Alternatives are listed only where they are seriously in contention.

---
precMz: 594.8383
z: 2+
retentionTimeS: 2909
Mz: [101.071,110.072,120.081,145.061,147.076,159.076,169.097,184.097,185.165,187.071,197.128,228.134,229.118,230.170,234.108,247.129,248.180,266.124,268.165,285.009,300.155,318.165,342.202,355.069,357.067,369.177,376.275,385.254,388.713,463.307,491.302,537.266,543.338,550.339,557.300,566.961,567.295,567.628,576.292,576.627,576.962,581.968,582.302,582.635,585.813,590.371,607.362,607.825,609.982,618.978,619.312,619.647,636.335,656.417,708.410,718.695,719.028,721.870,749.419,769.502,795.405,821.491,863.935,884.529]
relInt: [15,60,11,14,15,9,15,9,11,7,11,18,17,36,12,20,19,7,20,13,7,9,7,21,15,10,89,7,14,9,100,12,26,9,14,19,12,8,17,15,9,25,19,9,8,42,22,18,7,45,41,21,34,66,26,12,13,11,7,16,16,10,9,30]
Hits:
1. [+229.1629]-ALELLDASGA (prob. 90%)
PTMs: a TMT 6/10/11-plex tag on the N-terminus | Molecular formula: C49[13C]4H90N11[15N]O18 | Monoisotopic mass: 1187.6601 Da | Mass error: +1.7 ppm | Explained intensity: 16% | Cleavages seen: 6 of 9 | Observed mass: 1187.662 Da | Order not shown by the fragments: A1-E3, G9-A10
Annotation: 147.076 (y2); 230.170 (cleaved tag); 234.108 (y3); 543.338 (b3); 656.417 (b4); 769.502 (b5); 884.529 (b6)

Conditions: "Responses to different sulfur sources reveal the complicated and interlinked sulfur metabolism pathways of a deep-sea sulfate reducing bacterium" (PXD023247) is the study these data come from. This sample is of Oceanidesulfovibrio marinus origin. The sample: run type: fraction series; strain: CS1; material: cells. Proteolysis: trypsin. MS/MS on Q Exactive Plus, fragmentation by HCD.